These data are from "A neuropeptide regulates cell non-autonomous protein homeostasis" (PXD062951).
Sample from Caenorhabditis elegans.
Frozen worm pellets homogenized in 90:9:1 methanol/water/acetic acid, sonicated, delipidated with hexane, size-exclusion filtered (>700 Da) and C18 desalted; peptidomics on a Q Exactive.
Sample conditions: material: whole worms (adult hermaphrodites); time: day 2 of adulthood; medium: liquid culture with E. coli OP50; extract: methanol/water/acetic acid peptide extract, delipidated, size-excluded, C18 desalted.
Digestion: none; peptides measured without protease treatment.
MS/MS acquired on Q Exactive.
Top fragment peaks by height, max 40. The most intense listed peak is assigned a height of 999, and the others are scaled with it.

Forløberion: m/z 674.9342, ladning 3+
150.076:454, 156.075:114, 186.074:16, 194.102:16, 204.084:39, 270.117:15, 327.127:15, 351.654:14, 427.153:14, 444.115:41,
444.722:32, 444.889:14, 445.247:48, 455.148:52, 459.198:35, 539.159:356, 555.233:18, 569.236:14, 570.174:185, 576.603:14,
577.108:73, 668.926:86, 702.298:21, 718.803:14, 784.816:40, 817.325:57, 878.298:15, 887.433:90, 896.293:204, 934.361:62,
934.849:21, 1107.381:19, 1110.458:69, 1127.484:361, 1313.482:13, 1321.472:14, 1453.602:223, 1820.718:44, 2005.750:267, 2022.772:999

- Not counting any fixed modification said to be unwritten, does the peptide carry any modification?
  The answer is no.

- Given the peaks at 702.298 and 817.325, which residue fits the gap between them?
  The separation is 115.027, consistent with aspartate (D) at residue mass 115.027.

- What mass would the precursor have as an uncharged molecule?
  2021.781 Da, which is the difference m/z − 1.00728 multiplied by 3.

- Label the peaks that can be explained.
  [(156.075, "y1 +H"), (270.117, "y2 +N"), (702.298, "y6"), (351.654, "y6(2+)"), (817.325, "y7 +D"), (1127.484, "y10 +PNV"), (1453.602, "y13 +PND"), (784.816, "y14(2+) +D"), (569.236, "y15(3+) +H"), (1820.718, "y16 +D"), (455.148, "b4"), (570.174, "b5 +D"), (896.293, "b8 +PND"), (1107.381, "b10 +PN"), (1321.472, "b12 +VD"), (934.361, "b17(2+)"), (1110.458, "y10-17"), (427.153, "a4"), (668.926, "p-18(3+)"), (2022.772, "p"), (327.127, "int DPN")]

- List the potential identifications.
  SDDHDPNDPNVDHTGHNH (0.99)